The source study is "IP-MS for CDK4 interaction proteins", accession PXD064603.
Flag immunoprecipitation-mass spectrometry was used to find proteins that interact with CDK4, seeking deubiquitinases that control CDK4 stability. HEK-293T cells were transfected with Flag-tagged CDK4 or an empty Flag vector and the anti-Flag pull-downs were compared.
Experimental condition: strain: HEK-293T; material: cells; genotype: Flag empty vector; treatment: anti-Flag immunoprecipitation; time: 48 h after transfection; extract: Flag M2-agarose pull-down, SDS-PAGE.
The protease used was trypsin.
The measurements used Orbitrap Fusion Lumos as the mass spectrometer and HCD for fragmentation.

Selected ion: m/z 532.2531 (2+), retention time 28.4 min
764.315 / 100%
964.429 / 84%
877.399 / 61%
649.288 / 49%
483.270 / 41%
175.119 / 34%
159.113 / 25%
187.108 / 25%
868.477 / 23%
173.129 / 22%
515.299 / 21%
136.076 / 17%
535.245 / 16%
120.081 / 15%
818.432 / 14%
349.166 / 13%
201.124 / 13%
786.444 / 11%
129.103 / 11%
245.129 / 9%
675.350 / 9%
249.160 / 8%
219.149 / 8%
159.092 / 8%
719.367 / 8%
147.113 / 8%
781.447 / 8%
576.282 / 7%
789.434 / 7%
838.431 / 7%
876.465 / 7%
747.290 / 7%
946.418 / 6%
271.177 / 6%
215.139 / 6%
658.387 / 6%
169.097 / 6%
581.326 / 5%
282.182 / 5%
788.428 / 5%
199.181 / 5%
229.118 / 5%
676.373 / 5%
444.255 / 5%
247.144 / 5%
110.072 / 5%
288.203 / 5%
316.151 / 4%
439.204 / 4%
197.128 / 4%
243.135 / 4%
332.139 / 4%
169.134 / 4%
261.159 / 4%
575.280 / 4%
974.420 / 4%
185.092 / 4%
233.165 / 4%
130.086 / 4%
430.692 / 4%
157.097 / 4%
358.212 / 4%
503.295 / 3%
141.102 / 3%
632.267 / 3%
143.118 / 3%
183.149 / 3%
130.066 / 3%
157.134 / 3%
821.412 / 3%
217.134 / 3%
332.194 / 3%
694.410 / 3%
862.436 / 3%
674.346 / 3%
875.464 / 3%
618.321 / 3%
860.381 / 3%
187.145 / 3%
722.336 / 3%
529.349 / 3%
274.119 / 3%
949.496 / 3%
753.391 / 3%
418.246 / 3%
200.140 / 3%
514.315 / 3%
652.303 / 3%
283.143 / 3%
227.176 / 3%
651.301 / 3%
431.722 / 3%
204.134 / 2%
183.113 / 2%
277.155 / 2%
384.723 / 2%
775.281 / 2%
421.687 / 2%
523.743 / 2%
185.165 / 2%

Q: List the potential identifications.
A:
1. VSIDNWC[Propionamide]R: probable, 90%

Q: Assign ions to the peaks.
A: 175.119 [y1]; 349.166 [y2]; 535.245 [y3]; 649.288 [y4]; 764.315 [y5]; 877.399 [y6]; 439.204 [y6^2]; 964.429 [y7]; 187.108 [b2]; 332.139 [y2-NH3]; 632.267 [y4-NH3]; 747.290 [y5-NH3]; 860.381 [y6-NH3]; 430.692 [y6-NH3^2]; 946.418 [y7-H2O]; 169.097 [b2-H2O]; 282.182 [b3-H2O]; 159.113 [a2]; 523.743 [prec-NH3^2]; 173.129 [SI-CO internal]; 183.113 [SI-H2O internal]; 201.124 [SI internal]; 229.118 [ID internal]; 316.151 [SID internal]; 159.092 [imm W]

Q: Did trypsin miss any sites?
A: Count: 0.

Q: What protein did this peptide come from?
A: Amyloid beta precursor like protein 2 (APLP2, Q06481), residues 110 to 117.

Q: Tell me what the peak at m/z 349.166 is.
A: m/z 349.166, ion y2, the last 2 residues (CR), charge 1+.

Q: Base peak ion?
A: m/z 764.315 represents y5, namely the last 5 residues (DNWCR), charge 1+.